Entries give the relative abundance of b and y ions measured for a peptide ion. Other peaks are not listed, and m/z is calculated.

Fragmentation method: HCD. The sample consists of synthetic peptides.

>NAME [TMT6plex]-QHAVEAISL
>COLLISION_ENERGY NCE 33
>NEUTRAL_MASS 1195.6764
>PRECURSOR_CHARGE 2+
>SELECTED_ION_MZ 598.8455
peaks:
• 132.102 [2] "y(1)"
• 219.134 [11] "y(2)"
• 333.200 [14] "b(4)++"
• 358.229 [1] "b(1)"
• 397.722 [54] "b(5)++"
• 433.240 [100] "b(6)++"
• 489.782 [3] "b(7)++"
• 495.288 [4] "b(2)"
• 533.298 [5] "b(8)++"
• 566.325 [7] "b(3)"
• 665.393 [5] "b(4)"
• 794.436 [5] "b(5)"
• 865.473 [13] "b(6)"
• 978.557 [3] "b(7)"

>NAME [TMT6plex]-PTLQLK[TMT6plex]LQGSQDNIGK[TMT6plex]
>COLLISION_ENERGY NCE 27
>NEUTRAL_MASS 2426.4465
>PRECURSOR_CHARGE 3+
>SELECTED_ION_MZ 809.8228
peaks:
• 376.276 [33] "y(1)"
• 428.271 [11] "b(2)"
• 433.297 [67] "y(2)"
• 541.355 [22] "b(3)"
• 546.381 [22] "y(3)"
• 570.381 [44] "b(6)++"
• 626.923 [33] "b(7)++"
• 660.424 [78] "y(4)"
• 669.413 [22] "b(4)"
• 690.953 [78] "b(8)++"
• 719.463 [33] "b(9)++"
• 762.979 [22] "b(10)++"
• 775.451 [33] "y(5)"
• 823.486 [22] "y(11)++"
• 827.009 [22] "b(11)++"
• 880.028 [22] "y(12)++"
• 884.522 [100] "b(12)++"
• 903.510 [11] "y(6)"
• 941.544 [44] "b(13)++"
• 944.057 [22] "y(13)++"
• 990.542 [22] "y(7)"
• 998.086 [33] "b(14)++"
• 1000.599 [22] "y(14)++"
• 1026.596 [11] "b(15)++"
• 1047.563 [56] "y(8)"
• 1051.123 [11] "y(15)++"
• 1175.622 [22] "y(9)"
• 1288.706 [22] "y(10)"

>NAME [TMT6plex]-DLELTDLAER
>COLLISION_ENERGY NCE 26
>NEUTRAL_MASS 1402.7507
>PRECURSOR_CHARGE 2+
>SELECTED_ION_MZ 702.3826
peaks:
• 175.119 [43] "y(1)"
• 304.162 [2] "y(2)"
• 345.197 [24] "b(1)"
• 375.199 [3] "y(3)"
• 458.281 [10] "b(2)"
• 488.283 [100] "y(4)"
• 587.324 [22] "b(3)"
• 603.310 [3] "y(5)"
• 700.408 [11] "b(4)"
• 704.357 [6] "y(6)"
• 801.456 [7] "b(5)"
• 817.441 [16] "y(7)"
• 916.482 [99] "b(6)"
• 946.484 [9] "y(8)"
• 1029.567 [12] "b(7)"
• 1059.568 [18] "y(9)"
• 1100.604 [14] "b(8)"
• 1229.646 [22] "b(9)"

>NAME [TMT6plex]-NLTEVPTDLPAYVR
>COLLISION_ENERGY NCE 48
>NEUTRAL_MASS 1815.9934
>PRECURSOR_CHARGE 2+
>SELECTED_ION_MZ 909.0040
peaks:
• 175.119 [51] "y(1)"
• 274.187 [9] "y(2)"
• 344.213 [100] "b(1)"
• 437.251 [6] "y(3)"
• 457.297 [39] "b(2)"
• 508.288 [4] "y(4)"
• 558.345 [42] "b(3)"
• 605.341 [19] "y(5)"
• 687.387 [68] "b(4)"
• 718.425 [53] "y(6)"
• 786.456 [20] "b(5)"
• 833.452 [2] "y(7)"
• 1031.552 [4] "y(9)"
• 1099.583 [4] "b(8)"
• 1130.620 [2] "y(10)"